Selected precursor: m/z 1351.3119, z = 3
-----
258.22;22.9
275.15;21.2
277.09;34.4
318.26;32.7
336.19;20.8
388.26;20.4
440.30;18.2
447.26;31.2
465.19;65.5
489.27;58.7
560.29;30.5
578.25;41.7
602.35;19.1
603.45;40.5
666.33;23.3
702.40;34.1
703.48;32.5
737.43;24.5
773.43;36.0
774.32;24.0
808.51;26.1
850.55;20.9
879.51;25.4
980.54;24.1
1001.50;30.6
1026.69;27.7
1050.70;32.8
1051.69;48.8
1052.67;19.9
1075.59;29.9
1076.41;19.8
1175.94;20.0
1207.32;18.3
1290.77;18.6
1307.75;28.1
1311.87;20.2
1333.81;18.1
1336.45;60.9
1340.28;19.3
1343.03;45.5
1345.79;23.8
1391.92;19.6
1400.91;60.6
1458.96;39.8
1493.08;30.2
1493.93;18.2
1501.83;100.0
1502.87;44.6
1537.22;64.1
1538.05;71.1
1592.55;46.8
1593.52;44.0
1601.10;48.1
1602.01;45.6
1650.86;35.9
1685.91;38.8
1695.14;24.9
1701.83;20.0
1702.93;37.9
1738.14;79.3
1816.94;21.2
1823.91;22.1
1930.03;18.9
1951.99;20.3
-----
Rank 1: STFEISSVQASDEGN[Deamidated]YSVVVENSEGKQEAEFTLTIQK
How sure: 45%
Other contenders: STFEISSVQASDEGNYSVVVEN[Deamidated]SEGKQEAEFTLTIQK (15%); STFEISSVQASDEGNYSVVVENSEGKQ[Deamidated]EAEFTLTIQK (10%)
The fragments leave the site open.
Fragment matches, taking the likeliest candidate: y(2) 275.15 | y(3) 388.26 | y(4) 489.27 | y(5) 602.35 | y(6) 703.48 | y(7) 850.55 | y(17) 1951.99 | y(19)(2+) 1075.59 | y(24)(2+) 1336.45 | y(25)(2+) 1400.91 | y(29)(2+) 1601.10 | y(30)(2+) 1650.86 | y(32)(2+) 1738.14 | b(3) 336.19 | b(4) 465.19 | b(5) 578.25 | y(2)-17 258.22 | y(25)-18(2+) 1391.92 | b(5)-18 560.29 | b(23)-18(2+) 1207.32 | b(34)-18(2+) 1823.91 | b(19)(2+) or y(27)(3+) 1001.50 | y(11) or y(23)(2+) 1307.75 | y(27)(2+) or b(28)(2+) 1501.83 | y(28)(2+) or b(29)(2+) 1537.22

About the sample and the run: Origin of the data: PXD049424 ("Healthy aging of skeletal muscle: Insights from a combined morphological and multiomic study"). Sample source (organism): Homo sapiens. The sample: material: skeletal muscle biopsy; clinical group: healthy (no neuromuscular disorder); extract: whole tissue protein lysate, tryptic digest. Proteins were digested with trypsin. Spectra were acquired by HCD fragmentation; the instrument was Orbitrap Fusion Lumos. Fragment tolerance: 0.5 m/z.